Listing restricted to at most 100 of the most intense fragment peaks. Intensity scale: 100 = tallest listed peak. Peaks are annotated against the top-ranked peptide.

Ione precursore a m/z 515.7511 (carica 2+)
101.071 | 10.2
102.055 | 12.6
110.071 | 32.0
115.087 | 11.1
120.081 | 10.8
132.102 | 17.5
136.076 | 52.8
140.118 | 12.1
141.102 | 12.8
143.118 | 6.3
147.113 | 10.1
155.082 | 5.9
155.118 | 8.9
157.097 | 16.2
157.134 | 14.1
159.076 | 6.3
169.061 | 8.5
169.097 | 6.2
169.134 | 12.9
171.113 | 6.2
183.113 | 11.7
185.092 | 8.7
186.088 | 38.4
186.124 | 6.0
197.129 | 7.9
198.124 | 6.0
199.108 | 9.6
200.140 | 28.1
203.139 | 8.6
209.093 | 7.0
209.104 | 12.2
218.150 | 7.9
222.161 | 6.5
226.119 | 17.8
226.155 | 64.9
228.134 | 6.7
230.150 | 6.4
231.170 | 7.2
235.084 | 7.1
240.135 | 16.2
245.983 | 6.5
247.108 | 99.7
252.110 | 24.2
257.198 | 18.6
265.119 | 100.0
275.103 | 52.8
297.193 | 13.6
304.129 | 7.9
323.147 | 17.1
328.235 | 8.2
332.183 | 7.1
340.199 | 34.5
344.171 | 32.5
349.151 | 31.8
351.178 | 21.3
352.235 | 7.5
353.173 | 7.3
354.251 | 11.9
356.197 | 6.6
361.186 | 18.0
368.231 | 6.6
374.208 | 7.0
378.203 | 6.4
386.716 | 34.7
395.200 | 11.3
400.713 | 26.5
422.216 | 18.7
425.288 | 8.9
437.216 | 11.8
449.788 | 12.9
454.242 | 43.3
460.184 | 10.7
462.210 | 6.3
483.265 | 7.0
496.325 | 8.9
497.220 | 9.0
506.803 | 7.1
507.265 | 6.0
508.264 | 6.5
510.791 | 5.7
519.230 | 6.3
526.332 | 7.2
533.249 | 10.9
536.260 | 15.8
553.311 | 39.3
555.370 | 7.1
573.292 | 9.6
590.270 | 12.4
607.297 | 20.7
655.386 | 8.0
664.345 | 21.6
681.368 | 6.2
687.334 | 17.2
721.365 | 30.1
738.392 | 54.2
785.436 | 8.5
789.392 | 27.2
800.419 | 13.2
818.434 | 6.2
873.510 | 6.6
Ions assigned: 101.07 -> imm Q | 102.06 -> a1 | 110.07 -> imm H | 132.10 -> y1 | 136.08 -> imm Y | 203.14 -> y2 | 265.12 -> a2 | 275.10 -> b2-H2O | 323.15 -> int(NHA) | 340.20 -> y3 | 349.15 -> int(YGQ) | 351.18 -> int(VNH) | 361.19 -> y7-NH3^2 | 422.22 -> int(VNHA) | 437.22 -> y4-NH3 | 454.24 -> y4 | 460.18 -> b4-H2O | 553.31 -> y5 | 664.35 -> y6-NH3 | 681.37 -> y6 | 721.37 -> y7-NH3 | 738.39 -> y7
Peptide candidates:
#1 EYGQVNHAL	99%
Modified residues: none; Molecular formula: C45H67N13O15; Calculated mass: 1029.4880 Da; Bond coverage: 7 of 8; Measured neutral mass: 1029.488 Da; Order not shown by the fragments: E1-Y2

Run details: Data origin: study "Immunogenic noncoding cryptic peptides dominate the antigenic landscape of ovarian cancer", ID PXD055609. The sample was prepared from Homo sapiens. Sample conditions: clinical group: metastatic ovarian cancer; extract: HLA class I immunopeptidome. Enzyme field: none; sample not digested. MS2 spectra: HCD, acquired on Orbitrap Eclipse.